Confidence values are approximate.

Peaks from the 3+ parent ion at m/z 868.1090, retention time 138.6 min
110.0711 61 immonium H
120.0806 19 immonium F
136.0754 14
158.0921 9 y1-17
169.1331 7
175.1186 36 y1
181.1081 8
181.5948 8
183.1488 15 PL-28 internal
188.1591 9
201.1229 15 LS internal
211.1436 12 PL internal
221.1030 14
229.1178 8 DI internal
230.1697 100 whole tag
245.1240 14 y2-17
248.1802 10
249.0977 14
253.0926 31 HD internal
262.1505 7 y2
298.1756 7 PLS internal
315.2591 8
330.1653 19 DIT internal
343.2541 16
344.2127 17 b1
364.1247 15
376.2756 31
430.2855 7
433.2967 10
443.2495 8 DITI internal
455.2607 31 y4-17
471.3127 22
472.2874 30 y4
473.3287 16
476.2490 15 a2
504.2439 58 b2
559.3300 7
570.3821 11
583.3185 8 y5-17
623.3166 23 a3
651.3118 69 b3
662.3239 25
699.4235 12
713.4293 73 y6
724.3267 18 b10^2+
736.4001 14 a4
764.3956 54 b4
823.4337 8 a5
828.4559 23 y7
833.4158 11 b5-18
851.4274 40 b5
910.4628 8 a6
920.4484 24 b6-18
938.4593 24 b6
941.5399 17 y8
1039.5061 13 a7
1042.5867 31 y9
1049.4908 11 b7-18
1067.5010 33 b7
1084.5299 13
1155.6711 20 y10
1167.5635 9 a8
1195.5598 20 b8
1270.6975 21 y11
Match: [+229.1629]-NC[+57.0215]FLSSEQHDITIDLQPLSR (near certain)
Mods: a TMT 6/10/11-plex tag on the N-terminus and carbamidomethylation on C2
Calculated mass: 2601.3060 Da
Precursor mass error: -0.3 ppm
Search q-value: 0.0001

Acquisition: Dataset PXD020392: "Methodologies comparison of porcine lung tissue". The sample derives from Sus scrofa domesticus. Experimental condition: material: lung tissue; tmt mix: control and hydrogen sulfide inhalation lung samples; fraction: fraction 4. The proteins were cleaved with trypsin. Measured on Orbitrap Fusion Lumos (HCD).